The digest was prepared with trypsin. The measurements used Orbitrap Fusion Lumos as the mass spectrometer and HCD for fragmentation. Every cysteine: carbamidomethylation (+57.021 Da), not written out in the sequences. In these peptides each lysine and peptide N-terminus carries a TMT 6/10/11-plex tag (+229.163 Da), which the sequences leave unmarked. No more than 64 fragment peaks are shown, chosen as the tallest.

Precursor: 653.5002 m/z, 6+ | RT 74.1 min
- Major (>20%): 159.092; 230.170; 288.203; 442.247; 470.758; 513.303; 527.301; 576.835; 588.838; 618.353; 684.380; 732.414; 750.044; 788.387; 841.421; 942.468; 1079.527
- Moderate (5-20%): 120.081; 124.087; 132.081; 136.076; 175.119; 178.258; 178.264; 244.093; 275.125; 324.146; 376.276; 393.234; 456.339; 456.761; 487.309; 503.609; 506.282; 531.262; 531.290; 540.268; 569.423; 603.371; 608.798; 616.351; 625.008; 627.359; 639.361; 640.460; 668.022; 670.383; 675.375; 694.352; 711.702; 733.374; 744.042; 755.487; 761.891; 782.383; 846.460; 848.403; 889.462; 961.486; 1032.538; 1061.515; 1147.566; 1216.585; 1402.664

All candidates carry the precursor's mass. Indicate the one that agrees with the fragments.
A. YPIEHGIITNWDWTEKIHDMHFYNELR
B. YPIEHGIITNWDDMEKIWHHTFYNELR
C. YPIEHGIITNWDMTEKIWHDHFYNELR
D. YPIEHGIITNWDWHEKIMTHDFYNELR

Best fit: B
Matched b and y ions by option: 13 for A, 22 for B, 13 for C and 13 for D.

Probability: 99%
Ions assigned: imm(F) 120.081 | imm(Y) 136.076 | imm(W) 159.092 | y1 175.119 | whole tag 230.170 | internal-NE 244.093 | internal-HH 275.125 | y2 288.203 | internal-WH 324.146 | b1 393.234 | internal-EK 487.309 | y8-H2O^2 531.262 | y4 531.290 | y8^2 540.268 | b8^2 576.835 | b3 603.371 | y9^2 608.798 | b9-H2O^2 618.353 | y12^3 625.008 | b9^2 627.359 | y13^3 668.022 | b10-H2O^2 675.375 | b10^2 684.380 | y5 694.352 | y14^3 711.702 | b4 732.414 | internal-DMEK 733.374 | y15^3 750.044 | y16^3 788.387 | y6 841.421 | y7 942.468 | y8-H2O 1061.515 | y8 1079.527 | y9 1216.585 | y10 1402.664